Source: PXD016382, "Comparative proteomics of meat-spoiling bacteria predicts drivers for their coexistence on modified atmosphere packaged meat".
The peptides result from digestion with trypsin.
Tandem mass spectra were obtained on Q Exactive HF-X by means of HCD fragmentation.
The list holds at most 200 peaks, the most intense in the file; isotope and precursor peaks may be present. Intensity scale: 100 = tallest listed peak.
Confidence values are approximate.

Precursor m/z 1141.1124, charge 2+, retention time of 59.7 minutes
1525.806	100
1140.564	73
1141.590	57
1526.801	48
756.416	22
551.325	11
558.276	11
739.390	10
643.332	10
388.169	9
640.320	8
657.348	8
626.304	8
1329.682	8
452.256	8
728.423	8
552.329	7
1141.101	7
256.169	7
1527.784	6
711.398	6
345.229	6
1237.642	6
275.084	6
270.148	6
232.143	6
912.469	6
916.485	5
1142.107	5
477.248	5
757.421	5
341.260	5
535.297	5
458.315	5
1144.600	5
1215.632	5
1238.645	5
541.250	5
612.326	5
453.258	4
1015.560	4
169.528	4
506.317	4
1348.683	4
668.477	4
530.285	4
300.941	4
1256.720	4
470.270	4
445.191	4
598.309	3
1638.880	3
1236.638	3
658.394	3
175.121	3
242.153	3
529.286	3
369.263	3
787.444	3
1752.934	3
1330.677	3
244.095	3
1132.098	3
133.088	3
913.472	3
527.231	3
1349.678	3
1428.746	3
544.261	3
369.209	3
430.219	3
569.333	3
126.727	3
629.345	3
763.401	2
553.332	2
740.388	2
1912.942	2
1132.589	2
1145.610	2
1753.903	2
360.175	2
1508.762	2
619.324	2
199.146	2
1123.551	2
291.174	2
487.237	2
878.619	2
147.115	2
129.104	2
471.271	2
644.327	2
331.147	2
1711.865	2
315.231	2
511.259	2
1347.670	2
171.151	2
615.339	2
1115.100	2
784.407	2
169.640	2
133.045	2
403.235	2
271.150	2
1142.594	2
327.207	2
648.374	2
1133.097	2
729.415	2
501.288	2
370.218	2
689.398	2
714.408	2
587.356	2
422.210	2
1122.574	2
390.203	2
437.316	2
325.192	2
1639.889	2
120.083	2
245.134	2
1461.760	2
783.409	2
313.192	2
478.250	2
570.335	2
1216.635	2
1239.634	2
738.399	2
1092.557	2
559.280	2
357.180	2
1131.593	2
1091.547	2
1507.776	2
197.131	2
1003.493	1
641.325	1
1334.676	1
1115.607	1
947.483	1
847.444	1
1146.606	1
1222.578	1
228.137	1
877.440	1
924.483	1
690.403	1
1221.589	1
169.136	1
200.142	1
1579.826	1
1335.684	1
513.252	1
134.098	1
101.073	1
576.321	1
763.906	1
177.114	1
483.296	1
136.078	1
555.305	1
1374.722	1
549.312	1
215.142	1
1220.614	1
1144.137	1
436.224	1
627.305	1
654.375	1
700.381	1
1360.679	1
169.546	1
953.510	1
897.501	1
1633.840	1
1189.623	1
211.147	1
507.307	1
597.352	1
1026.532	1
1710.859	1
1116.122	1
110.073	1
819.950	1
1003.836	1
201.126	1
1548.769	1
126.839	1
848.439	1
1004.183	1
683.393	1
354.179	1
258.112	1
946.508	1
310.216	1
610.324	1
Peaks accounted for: 175.121 -> y1 | 232.143 -> y2 | 345.229 -> y3 | 458.315 -> y4 | 587.356 -> y5 | 658.394 -> y6 | 787.444 -> y7 | 916.485 -> y8 | 1015.560 -> y9 | 1144.600 -> y10 | 1215.632 -> y11 | 1329.682 -> y12 | 1428.746 -> y13 | 1525.806 -> y14 | 763.401 -> y14^2 | 1638.880 -> y15 | 819.950 -> y15^2 | 1752.934 -> y16 | 199.146 -> b2 | 256.169 -> b3 | 529.286 -> b5 | 643.332 -> b6 | 756.416 -> b7 | 1507.776 -> y14-H2O | 1508.762 -> y14-NH3 | 626.304 -> b6-NH3 | 738.399 -> b7-H2O | 739.390 -> b7-NH3 | 171.151 -> a2 | 501.288 -> a5 | 615.339 -> a6 | 728.423 -> a7 | 1132.098 -> precursor-H2O^2 | 169.136 -> int. PV-CO | 197.131 -> int. PV | 200.142 -> int. NI-CO | 211.147 -> int. IP | 228.137 -> int. NI | 275.084 -> int. C(cam)N | 310.216 -> int. IPV | 325.192 -> int. NIP | 331.147 -> int. GLC(cam) | 388.169 -> int. LC(cam)N | 430.219 -> int. VGLC(cam) | 445.191 -> int. GLC(cam)N | 511.259 -> int. PVNAE | 610.324 -> int. PVNAEV | 133.045 -> C(cam) immonium | 627.305 -> b6-NH3+i | 740.388 -> b7-NH3+i | 757.421 -> b7+i | 763.906 -> y14^2+i | 1145.610 -> y10+i | 1146.606 -> y10+2i | 1216.635 -> y11+i | 1330.677 -> y12+i | 1526.801 -> y14+i | 1639.889 -> y15+i
Candidate: VVGLC(cam)NIPVNAEVEEAEILGR
How sure: confident
Not ruled out: none in contention
Calculated mass: 2280.1784 Da | Mass error: +14.0 ppm | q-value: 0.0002 | Protein: 6-phospho-beta-glucosidase (RAK27_07060, A0AAW9JP56) | Protein positions: 168-188 | Order not shown by the fragments: L4-C5